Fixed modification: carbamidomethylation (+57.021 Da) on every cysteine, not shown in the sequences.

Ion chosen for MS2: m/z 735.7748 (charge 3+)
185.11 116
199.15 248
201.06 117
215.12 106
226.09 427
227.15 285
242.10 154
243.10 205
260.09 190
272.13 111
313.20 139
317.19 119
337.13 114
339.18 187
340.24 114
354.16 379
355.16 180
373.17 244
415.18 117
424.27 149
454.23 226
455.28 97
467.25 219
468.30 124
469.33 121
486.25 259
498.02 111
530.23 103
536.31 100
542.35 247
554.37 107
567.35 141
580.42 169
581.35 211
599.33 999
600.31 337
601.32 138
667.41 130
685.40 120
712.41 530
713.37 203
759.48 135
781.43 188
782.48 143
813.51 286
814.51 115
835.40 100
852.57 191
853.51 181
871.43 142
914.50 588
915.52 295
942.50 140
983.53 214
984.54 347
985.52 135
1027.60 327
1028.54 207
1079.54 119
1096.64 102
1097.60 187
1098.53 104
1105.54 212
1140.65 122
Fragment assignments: 185.11 = y1, 542.35 = y4, 813.51 = y7, 914.50 = y8, 1027.60 = y9, 1140.65 = y10, 486.25 = b4, 199.15 = a2, 781.43 = a7, 581.35 = b5-H2O or y5-H2O, 599.33 = y5 or b5, 712.41 = y6 or b6, 814.51 = y7 M+1, 915.52 = y8 M+1, 1028.54 = y9 M+1
Proposed peptide: LIMQLIPQQLLTTLGPLFR(+10.01)
ID confidence: 99%
Modified residues: a heavy SILAC label on R19
Chemical formula: C97[13C]6H175N21[15N]4O25S
Theoretical neutral mass: 2204.2994 Da
Share of listed intensity explained: 37%
Bonds covered: 7 of 18
Measured neutral mass: 2204.303 Da
Order taken from the database: L1-Q4, L5-Q9, T13-G15, P16-F18

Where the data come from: Sample origin: Homo sapiens. The spectra were recorded on Orbitrap Fusion. Fragment m/z values are accurate only to about 0.5.